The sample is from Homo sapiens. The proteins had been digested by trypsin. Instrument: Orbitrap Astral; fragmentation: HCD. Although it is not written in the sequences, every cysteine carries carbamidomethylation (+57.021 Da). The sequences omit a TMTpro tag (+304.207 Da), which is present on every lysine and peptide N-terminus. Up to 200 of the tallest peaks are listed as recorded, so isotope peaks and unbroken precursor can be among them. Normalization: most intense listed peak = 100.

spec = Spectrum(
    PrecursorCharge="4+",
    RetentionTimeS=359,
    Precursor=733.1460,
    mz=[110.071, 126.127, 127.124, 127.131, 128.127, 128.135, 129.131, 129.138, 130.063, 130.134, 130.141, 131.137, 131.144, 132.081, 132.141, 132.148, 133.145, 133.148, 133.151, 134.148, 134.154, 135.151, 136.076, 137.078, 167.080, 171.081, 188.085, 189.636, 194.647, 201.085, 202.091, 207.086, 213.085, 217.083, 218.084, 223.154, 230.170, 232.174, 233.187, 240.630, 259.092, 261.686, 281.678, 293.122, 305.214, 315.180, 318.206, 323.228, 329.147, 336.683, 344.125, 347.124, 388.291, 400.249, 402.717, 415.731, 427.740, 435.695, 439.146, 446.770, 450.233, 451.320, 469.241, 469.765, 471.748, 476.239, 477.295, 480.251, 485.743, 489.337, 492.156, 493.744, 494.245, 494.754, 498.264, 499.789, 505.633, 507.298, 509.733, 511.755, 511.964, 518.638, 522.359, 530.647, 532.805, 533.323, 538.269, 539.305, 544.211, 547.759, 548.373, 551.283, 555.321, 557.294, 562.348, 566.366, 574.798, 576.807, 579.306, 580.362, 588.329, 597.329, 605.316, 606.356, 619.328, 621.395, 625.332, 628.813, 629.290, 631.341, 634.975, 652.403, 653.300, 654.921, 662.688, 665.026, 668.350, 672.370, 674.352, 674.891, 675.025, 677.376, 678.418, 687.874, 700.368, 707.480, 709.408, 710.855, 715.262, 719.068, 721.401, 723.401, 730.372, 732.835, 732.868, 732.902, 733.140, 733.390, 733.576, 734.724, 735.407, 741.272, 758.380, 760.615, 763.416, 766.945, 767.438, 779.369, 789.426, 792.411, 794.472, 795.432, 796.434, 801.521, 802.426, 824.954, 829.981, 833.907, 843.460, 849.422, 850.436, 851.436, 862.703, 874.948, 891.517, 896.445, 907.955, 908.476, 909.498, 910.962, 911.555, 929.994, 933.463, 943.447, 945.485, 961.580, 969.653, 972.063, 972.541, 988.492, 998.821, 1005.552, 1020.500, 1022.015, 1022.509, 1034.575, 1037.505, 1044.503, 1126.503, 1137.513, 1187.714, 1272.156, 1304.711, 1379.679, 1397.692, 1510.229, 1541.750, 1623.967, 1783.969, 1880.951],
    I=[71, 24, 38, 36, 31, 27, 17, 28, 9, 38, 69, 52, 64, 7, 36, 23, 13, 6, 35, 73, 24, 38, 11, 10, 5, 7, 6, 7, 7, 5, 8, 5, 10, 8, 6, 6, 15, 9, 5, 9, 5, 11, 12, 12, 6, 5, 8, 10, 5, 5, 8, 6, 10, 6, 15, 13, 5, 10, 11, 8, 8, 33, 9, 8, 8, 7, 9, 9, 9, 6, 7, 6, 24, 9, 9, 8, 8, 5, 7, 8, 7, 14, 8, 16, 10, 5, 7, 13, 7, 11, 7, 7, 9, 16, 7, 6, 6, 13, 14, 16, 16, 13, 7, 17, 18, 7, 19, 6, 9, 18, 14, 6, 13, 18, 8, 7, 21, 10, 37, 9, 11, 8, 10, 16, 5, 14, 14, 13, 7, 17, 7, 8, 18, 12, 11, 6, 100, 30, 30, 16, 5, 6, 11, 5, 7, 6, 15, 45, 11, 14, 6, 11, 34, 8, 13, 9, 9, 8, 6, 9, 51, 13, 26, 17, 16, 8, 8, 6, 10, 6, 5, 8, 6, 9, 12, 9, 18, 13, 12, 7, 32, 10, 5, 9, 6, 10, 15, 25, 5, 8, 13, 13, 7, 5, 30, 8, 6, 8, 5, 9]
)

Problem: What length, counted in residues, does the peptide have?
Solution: 17 residues in total.

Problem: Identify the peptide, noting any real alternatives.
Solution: MAVEDHLKTEEELSEEK, confident

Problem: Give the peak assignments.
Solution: 110.071 [Imm-H]; 126.127 [reporter ion]; 127.124 [reporter ion]; 127.131 [reporter ion]; 128.127 [reporter ion]; 128.135 [reporter ion]; 129.131 [reporter ion]; 129.138 [reporter ion]; 130.134 [reporter ion]; 130.141 [reporter ion]; 131.137 [reporter ion]; 131.144 [reporter ion]; 132.141 [reporter ion]; 132.148 [reporter ion]; 133.145 [reporter ion]; 133.148 [reporter ion]; 133.151 [reporter ion]; 134.148 [reporter ion]; 134.154 [reporter ion]; 135.151 [reporter ion]; 281.678 [y2-H2O++]; 305.214 [tag ion]; 451.320 [y1+]; 494.245 [b6++]; 507.298 [b2+]; 562.348 [y2-H2O+]; 580.362 [y2+]; 588.329 [b10+++]; 606.356 [b3+]; 631.341 [b11+++]; 674.352 [b12+++]; 709.408 [y3+]; 735.407 [b4+]; 766.945 [b8++]; 796.434 [y4+]; 850.436 [b5+]; 851.436 [b5+ isotope]; 891.517 [y5-H2O+]; 972.063 [y11++]; 1379.679 [y9-H2O+]; 1397.692 [y9+]

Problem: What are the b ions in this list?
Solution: b2, b3, b4, b5, b6, b8, b10, b11 and b12.